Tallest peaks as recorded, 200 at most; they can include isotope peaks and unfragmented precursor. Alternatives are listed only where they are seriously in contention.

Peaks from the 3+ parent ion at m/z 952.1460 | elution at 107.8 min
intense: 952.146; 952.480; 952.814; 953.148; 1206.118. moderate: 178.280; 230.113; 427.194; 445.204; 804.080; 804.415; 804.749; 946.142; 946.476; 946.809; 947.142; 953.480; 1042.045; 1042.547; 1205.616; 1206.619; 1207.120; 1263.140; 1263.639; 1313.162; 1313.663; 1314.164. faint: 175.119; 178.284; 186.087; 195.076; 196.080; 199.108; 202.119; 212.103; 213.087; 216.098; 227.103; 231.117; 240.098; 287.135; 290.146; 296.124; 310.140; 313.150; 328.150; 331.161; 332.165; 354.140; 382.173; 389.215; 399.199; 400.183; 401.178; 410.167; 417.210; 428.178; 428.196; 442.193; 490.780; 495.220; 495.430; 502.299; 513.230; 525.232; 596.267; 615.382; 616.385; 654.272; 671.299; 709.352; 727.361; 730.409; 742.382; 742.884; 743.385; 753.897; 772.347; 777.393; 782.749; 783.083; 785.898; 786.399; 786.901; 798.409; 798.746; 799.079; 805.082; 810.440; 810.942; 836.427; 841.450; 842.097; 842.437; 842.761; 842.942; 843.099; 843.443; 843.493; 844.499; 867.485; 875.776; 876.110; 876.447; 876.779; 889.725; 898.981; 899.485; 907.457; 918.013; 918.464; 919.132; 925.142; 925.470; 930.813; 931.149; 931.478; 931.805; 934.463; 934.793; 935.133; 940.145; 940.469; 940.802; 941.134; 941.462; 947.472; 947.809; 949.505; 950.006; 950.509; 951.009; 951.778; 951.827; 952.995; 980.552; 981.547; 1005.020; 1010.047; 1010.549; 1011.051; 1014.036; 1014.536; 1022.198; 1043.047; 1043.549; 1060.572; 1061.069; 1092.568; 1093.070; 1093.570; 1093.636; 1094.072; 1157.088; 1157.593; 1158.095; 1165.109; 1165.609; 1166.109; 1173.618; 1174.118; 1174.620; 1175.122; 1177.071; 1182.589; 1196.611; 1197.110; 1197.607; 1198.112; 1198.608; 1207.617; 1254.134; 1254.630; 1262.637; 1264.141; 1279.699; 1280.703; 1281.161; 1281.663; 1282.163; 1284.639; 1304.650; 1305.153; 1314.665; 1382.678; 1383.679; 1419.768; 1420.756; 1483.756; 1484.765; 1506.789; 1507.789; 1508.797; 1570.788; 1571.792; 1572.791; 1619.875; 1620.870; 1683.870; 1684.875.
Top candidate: TQTNPETGQTIISGM(ox)GELHLDIIVDR (0.99)
Share of listed intensity explained: 89%
Bonds covered: 22 of 25
From protein: Elongation factor G (fusA, P80868)
Taxon: Bacillus subtilis
Neutral mass: 2853.416 Da
Peak identities: precursor+++ isotope at 952.480, precursor+++ 2nd isotope at 952.814, precursor+++ at 952.146, precursor+++ 3rd isotope at 953.148, y22++ isotope at 1206.118, y22++ at 1205.616, y22++ 2nd isotope at 1206.619, b2 at 230.113, precursor-NH3+++ isotope at 946.809, y24++ isotope at 1313.663, precursor-NH3+++ at 946.476, y24++ 2nd isotope at 1314.164, y22++ 3rd isotope at 1207.120, y24++ at 1313.162, precursor-NH3+++ 2nd isotope at 947.142, b4 at 445.204, y19++ isotope at 1042.547, precursor-H2O+++ at 946.142, b4-H2O at 427.194, y23++ isotope at 1263.140, y23++ 2nd isotope at 1263.639, y19++ at 1042.045, y24++ 3rd isotope at 1314.665, b3 at 331.161, y22-CH4SO++ isotope at 1174.118, y15++ at 842.437, y20++ at 1092.568, y20++ isotope at 1093.070, y22-CH4SO++ at 1173.618, y23++ at 1262.637, y22-CH4SO++ 2nd isotope at 1174.620, y19++ 2nd isotope at 1043.047, y1 at 175.119, y5 at 615.382, y14 at 1570.788, precursor-NH3+++ 3rd isotope at 947.472, y7 at 843.493, y8 at 980.552, y14++ isotope at 786.399, y15++ isotope at 842.942, y24+++ 2nd isotope at 876.447, y6 at 730.409, y22-NH3++ at 1197.110, y17++ at 949.505, b3-H2O at 313.150, y14++ at 785.898, b2 isotope at 231.117, y4 at 502.299, y17++ isotope at 950.006, y20++ 2nd isotope at 1093.570, y16++ at 898.981, y14++ 2nd isotope at 786.901, y24+++ at 875.776, y9 at 1093.636, y23++ 3rd isotope at 1264.141, y21++ isotope at 1157.593, y17++ 2nd isotope at 950.509, y14 isotope at 1571.792, y16++ isotope at 899.485, y11 at 1279.699, y24-NH3++ isotope at 1305.153, y22-CH4SO++ 3rd isotope at 1175.122, y24-CH4SO++ at 1281.161, y24+++ isotope at 876.110, internal TN at 216.098, y19++ 3rd isotope at 1043.549, y14-CH4SO isotope at 1507.789, y15 at 1683.870, y24-NH3++ at 1304.650, b7 at 772.347, internal PE at 227.103, y14-CH4SO at 1506.789, y23+++ at 842.097, precursor-CH4SO+++ 2nd isotope at 931.478, b6-NH3 at 654.272, b2-H2O at 212.103, y2 at 290.146, y19-CH4SO++ at 1010.047, y22-H2O++ at 1196.611, y15 isotope at 1684.875, y8++ at 490.780, y19-CH4SO++ isotope at 1010.549, precursor-CH4SO+++ 3rd isotope at 931.805, y3 at 389.215, y15-CH4SO++ at 810.440, b4-NH3 at 428.178, y22-NH3++ isotope at 1197.607, internal PETGQ at 513.230, y13++ at 742.382, y15++ 2nd isotope at 843.443, y20++ 3rd isotope at 1094.072, y20-CH4SO++ isotope at 1061.069, y19-CH4SO++ 2nd isotope at 1011.051, b2-NH3 at 213.087, y21++ at 1157.088, y15-CH4SO isotope at 1620.870, y15-CH4SO at 1619.875, b4-H2O isotope at 428.196, y17++ 3rd isotope at 951.009, y14 2nd isotope at 1572.791, y24-CH4SO++ 2nd isotope at 1282.163, y23-NH3++ at 1254.134, b6 at 671.299, internal TGQ at 287.135, y15-CH4SO++ isotope at 810.942, y13 isotope at 1484.765, y8 isotope at 981.547, y5 isotope at 616.385, internal PET at 328.150, y24+++ 3rd isotope at 876.779, internal PE-CO at 199.108, y13 at 1483.756, y20-CH4SO++ at 1060.572, y7 isotope at 844.499, b12 at 1284.639, y22-NH3++ 3rd isotope at 1198.608, internal GQ at 186.087, y11 isotope at 1280.703, y14-CH4SO++ at 753.897, y21++ 2nd isotope at 1158.095, a4 at 417.210, b5-NH3 at 525.232, y24-CH4SO++ isotope at 1281.663, b22++ at 1177.071, y18-NH3++ at 1005.020, internal TNPE at 442.193, y14-CH4SO 2nd isotope at 1508.797, precursor-CH4SO+++ at 930.813, precursor-CH4SO+++ isotope at 931.149, y23-NH3++ isotope at 1254.630, internal PET-H2O at 310.140, b3 isotope at 332.165, y22-NH3++ 2nd isotope at 1198.112, a2 at 202.119, y25+++ at 918.464

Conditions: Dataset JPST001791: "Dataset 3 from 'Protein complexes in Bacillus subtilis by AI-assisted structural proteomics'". The origin of the sample is Bacillus subtilis subsp. subtilis str. 168. Sample conditions: strain: 168; material: cells, soluble proteome; treatment: in-cell crosslinking with DSSO; extract: crosslinked peptides enriched by cation exchange and size exclusion chromatography. Peptides were produced with trypsin as the protease. Note that the instrument was Orbitrap Fusion Lumos.